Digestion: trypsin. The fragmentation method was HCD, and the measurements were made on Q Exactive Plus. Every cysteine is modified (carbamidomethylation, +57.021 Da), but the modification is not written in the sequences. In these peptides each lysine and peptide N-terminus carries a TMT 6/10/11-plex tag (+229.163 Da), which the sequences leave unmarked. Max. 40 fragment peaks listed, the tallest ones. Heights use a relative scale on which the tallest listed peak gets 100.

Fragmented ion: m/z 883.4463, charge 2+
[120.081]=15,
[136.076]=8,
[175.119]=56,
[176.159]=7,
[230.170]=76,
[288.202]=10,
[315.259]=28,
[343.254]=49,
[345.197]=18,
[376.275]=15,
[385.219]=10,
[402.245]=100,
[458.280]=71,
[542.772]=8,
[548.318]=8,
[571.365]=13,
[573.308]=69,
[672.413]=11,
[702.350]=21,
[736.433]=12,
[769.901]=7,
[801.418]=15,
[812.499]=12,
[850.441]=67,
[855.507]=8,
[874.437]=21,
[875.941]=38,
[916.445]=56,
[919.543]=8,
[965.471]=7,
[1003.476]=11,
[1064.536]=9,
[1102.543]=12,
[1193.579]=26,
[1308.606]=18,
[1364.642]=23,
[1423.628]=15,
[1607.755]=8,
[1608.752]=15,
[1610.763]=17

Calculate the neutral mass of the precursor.
1764.878 Da = 2 × (m/z − 1.00728).

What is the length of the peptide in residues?
Its length is 13 residues.

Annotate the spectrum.
m/z 175.119: y1
m/z 288.202: y2
m/z 402.245: y3
m/z 850.441: y7
m/z 965.471: y8
m/z 1064.536: y9
m/z 1193.579: y10
m/z 1308.606: y11
m/z 1423.628: y12
m/z 343.254: b1
m/z 458.280: b2
m/z 573.308: b3
m/z 702.350: b4
m/z 801.418: b5
m/z 916.445: b6
m/z 1003.476: b7
m/z 1102.543: b8
m/z 1364.642: b10
m/z 385.219: y3-NH3
m/z 315.259: a1
m/z 874.437: precursor-H2O++
m/z 120.081: immonium F
m/z 230.170: intact tag

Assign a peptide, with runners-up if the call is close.
IDDEVDSVFDNIR - 99%

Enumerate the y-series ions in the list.
y1, y2, y3, y7, y8, y9, y10, y11 and y12.

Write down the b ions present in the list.
b1, b2, b3, b4, b5, b6, b7, b8 and b10.

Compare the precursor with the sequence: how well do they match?
Calc. m/z 883.4439, error +2.7 ppm.

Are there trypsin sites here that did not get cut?
None present.